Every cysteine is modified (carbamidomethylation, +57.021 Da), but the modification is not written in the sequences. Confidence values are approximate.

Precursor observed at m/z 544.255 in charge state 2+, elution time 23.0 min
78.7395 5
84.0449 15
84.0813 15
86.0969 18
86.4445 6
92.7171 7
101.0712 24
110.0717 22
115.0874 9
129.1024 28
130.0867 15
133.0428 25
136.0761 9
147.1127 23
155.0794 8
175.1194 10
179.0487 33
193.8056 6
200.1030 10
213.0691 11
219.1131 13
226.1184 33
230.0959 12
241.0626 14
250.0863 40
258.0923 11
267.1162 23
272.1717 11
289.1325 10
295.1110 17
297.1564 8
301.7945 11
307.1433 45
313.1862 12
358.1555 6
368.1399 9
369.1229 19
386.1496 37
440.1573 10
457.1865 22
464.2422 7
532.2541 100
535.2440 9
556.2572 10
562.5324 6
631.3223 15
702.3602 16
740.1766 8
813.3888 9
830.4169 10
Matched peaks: 532.2541 y4; 307.1433 y2; 386.1496 b3; 226.1184 internal PQ; 129.1024 y1-H2O; 133.0428 a1; 101.0712 Imm-Q; 147.1127 y1; 457.1865 b4; 369.1229 b3-NH3; 702.3602 y6; 130.0867 y1-NH3; 631.3223 y5; 84.0813 Imm-K-NH3; 84.0449 Imm-Q-NH3; 230.0959 a2; 258.0923 b2; 200.1030 internal QA; 830.4169 y7; 556.2572 b5; 289.1325 y2-H2O; 440.1573 b4-NH3; 535.2440 prec-H2O 2+; 813.3888 y7-NH3; 368.1399 b3-H2O; 297.1564 internal PQA; 464.2422 y8 2+; 358.1555 a3
Candidate sequences: {"CPQAVPQCK": "firm, 99%"}
Modified residues: only the fixed ones
Chemical formula: C44H74N14O14S2
Calculated monoisotopic mass: 1086.4950 Da
Share of listed intensity explained: 65%
Source protein: Leucine-rich repeat, immunoglobulin-like domain and transmembrane domain-containing protein 2 (Lrit2, Q6PFC5)
Residues: 509-517

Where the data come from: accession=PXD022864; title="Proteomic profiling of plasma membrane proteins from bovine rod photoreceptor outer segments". Organisms in this study: Bos taurus and Mus musculus. The digesting enzyme was trypsin. These are HCD spectra acquired on Q Exactive HF.